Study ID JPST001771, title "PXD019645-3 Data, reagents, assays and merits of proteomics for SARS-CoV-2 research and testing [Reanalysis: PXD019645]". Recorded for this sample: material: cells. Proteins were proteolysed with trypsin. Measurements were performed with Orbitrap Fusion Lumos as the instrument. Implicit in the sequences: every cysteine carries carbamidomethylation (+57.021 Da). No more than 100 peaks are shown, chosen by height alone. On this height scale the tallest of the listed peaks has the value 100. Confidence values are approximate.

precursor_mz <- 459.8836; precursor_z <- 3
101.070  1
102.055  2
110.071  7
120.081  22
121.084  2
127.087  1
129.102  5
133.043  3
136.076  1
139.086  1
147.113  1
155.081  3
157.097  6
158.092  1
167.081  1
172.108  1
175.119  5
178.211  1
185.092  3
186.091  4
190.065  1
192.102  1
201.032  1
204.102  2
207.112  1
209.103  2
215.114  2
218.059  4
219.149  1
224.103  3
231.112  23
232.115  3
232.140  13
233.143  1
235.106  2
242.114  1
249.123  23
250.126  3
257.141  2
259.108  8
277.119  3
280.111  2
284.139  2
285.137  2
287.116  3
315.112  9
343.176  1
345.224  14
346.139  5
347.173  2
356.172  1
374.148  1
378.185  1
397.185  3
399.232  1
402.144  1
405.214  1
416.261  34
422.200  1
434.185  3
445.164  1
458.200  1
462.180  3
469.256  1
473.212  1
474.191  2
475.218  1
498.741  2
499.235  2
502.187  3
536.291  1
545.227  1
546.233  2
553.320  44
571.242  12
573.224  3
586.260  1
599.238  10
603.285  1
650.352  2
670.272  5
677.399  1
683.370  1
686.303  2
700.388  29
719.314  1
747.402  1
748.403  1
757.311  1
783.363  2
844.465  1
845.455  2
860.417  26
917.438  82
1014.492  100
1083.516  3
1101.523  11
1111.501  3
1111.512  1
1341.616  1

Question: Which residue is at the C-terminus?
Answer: R (arginine).

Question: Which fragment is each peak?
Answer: 175.119 (y(1)); 232.140 (y(2)); 345.224 (y(3)); 416.261 (y(4)); 553.320 (y(5)); 700.388 (y(6)); 860.417 (y(7)); 917.438 (y(8)); 1014.492 (y(9)); 1101.523 (y(10)); 277.119 (b(2)); 158.092 (y(1)-NH3); 215.114 (y(2)-NH3); 399.232 (y(4)-NH3); 536.291 (y(5)-NH3); 422.200 (y(7)-NH3 2+); 499.235 (y(9)-NH3 2+); 1083.516 (y(10)-H2O); 259.108 (b(2)-H2O); 346.139 (b(3)-H2O); 102.055 (a(1)); 249.123 (a(2)); 127.087 (internal-PG-CO); 155.081 (internal-PG); 157.097 (internal-SP-CO); 167.081 (internal-SP-H2O); 185.092 (internal-SP); 190.065 (internal-GC-CO); 207.112 (internal-FS-CO); 209.103 (internal-HA); 218.059 (internal-GC); 224.103 (internal-SPG-H2O); 235.106 (internal-FS); 242.114 (internal-SPG); 315.112 (internal-PGC); 356.172 (internal-FHA); 402.144 (internal-SPGC); 445.164 (internal-CFH); 462.180 (internal-PGCF); 469.256 (internal-FHAI); 502.187 (internal-GCFH); 599.238 (internal-PGCFH); 670.272 (internal-PGCFHA); 110.071 (immonium H); 120.081 (immonium F); 133.043 (immonium C(cam)); 121.084 (immonium F M+1); 233.143 (y(2) M+1); 250.126 (a(2) M+1)

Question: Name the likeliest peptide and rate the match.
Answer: EFSPGCFHAIGR - very high

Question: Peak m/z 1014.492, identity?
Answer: Peak m/z 1014.492 -> y(9): the last 9 residues (PGCFHAIGR), charge 1+.

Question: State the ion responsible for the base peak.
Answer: m/z 1014.492: y(9), the last 9 residues (PGCFHAIGR), charge 1+.

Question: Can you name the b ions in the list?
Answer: b2.

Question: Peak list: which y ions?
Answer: y1, y2, y3, y4, y5, y6, y7, y8, y9 and y10.